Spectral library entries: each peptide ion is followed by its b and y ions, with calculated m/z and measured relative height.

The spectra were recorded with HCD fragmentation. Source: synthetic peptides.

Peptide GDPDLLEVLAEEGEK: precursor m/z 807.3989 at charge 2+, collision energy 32
1) 1441.742:4 = y13
2) 1344.689:13 = y12
3) 1229.662:20 = y11
4) 1116.578:80 = y10
5) 1003.494:100 = y9
6) 952.499:4 = b9
7) 874.452:59 = y8
8) 839.415:9 = b8
9) 775.383:64 = y7
10) 740.346:13 = b7
11) 721.375:20 = y13^2
12) 662.299:57 = y6
13) 611.304:29 = b6
14) 591.262:25 = y5
15) 498.219:48 = b5
16) 462.219:24 = y4
17) 385.135:10 = b4
18) 333.177:20 = y3
19) 276.155:3 = y2
20) 270.108:2 = b3
21) 173.056:2 = b2
22) 147.113:7 = y1

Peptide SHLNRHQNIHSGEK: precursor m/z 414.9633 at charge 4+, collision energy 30
1) 784.395:5 = y7
2) 745.385:5 = b6
3) 691.345:3 = b12^2
4) 670.352:5 = y6
5) 660.332:9 = y11^2
6) 619.318:6 = b10^2
7) 608.326:4 = b5
8) 603.310:4 = y10^2
9) 557.268:27 = y5
10) 550.789:36 = b9^2
11) 525.260:6 = y9^2
12) 523.938:9 = y13^3
13) 504.247:11 = b13^3
14) 494.247:75 = b8^2
15) 478.252:53 = y12^3
16) 461.233:10 = b12^3
17) 456.730:2 = y8^2
18) 442.225:6 = b11^3
19) 440.557:14 = y11^3
20) 437.226:23 = b7^2
21) 420.209:67 = y4
22) 413.215:12 = b10^3
23) 373.196:11 = b6^2
24) 338.182:12 = b3
25) 333.177:17 = y3
26) 329.834:7 = b8^3
27) 304.667:3 = b5^2
28) 279.138:14 = y5^2
29) 276.155:6 = y2
30) 225.098:100 = b2
31) 167.092:11 = y3^2
32) 147.113:33 = y1

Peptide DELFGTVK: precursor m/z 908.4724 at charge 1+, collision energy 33
1) 793.445:12 = y7
2) 762.367:3 = b7
3) 664.403:25 = y6
4) 663.298:14 = b6
5) 562.251:12 = b5
6) 551.319:55 = y5
7) 505.229:17 = b4
8) 404.250:72 = y4
9) 358.161:91 = b3
10) 347.229:30 = y3
11) 246.181:28 = y2
12) 245.077:100 = b2
13) 147.113:22 = y1

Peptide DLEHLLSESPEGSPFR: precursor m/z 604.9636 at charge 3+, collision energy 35
1) 1024.495:6 = b9
2) 937.463:5 = b8
3) 876.421:4 = y8
4) 808.420:7 = b7
5) 789.389:33 = y7
6) 721.388:20 = b6
7) 692.336:32 = y6
8) 608.304:30 = b5
9) 563.294:66 = y5
10) 512.751:1 = b9^2
11) 506.272:9 = y4
12) 495.220:23 = b4
13) 438.714:8 = y8^2
14) 419.240:16 = y3
15) 404.714:2 = b7^2
16) 395.198:100 = y7^2
17) 322.187:2 = y2
18) 229.118:7 = b2
19) 210.124:4 = y3^2
20) 175.119:22 = y1

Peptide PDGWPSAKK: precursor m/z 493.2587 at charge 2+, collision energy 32
1) 888.457:52 = y8
2) 839.405:2 = b8
3) 773.430:41 = y7
4) 716.409:7 = y6
5) 711.310:3 = b7
6) 553.241:2 = b5
7) 530.330:100 = y5
8) 456.188:15 = b4
9) 444.732:2 = y8^2
10) 433.277:7 = y4
11) 346.245:7 = y3
12) 275.208:12 = y2
13) 270.108:35 = b3
14) 213.087:36 = b2
15) 147.113:17 = y1